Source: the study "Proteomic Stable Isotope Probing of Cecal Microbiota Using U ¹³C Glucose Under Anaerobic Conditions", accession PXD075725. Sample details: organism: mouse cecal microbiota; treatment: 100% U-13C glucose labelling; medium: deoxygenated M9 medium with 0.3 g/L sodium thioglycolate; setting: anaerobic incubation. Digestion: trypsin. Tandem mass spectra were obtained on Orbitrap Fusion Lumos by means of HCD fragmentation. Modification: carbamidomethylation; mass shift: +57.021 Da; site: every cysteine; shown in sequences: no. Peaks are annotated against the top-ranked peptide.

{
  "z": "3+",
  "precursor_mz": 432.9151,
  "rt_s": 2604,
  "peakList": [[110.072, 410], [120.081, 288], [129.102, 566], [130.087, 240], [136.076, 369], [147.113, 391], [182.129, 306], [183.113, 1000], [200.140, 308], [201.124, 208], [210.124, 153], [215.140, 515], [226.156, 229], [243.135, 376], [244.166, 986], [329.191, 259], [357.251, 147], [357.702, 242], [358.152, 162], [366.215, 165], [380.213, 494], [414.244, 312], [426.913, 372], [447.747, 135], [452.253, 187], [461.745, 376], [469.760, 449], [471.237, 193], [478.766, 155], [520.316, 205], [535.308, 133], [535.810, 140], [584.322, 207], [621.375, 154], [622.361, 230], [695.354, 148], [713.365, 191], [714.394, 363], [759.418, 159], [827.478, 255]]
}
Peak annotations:
* 147.11 = y1
* 244.17 = y2
* 357.25 = y3
* 520.32 = y4
* 329.19 = y5^2+
* 714.39 = y6
* 357.70 = y6^2+
* 827.48 = y7
* 414.24 = y7^2+
* 478.77 = y8^2+
* 535.31 = y9^2+
* 129.10 = y1-H2O
* 130.09 = y1-NH3
* 226.16 = y2-H2O
* 469.76 = y8-H2O^2+
* 210.12 = b2-H2O
* 452.25 = b4-H2O
* 622.36 = b6-H2O
* 759.42 = b7-H2O
* 380.21 = b7-H2O^2+
* 461.75 = b8-H2O^2+
* 200.14 = a2
* 426.91 = precursor-H2O^3+
* 215.14 = int. LE-CO
* 243.14 = int. LE
* 358.15 = int. GHY
* 471.24 = int. LGHY
* 110.07 = H immonium
* 136.08 = Y immonium
* 535.81 = y9^2+ iso1
Matches:
#1 QVLELGHYLPK	almost certain
Molecular formula: C61H97N15O16 | Calculated mass: 1295.7238 Da | Intensity explained: 77% | Backbone bonds with an ion: 9 of 10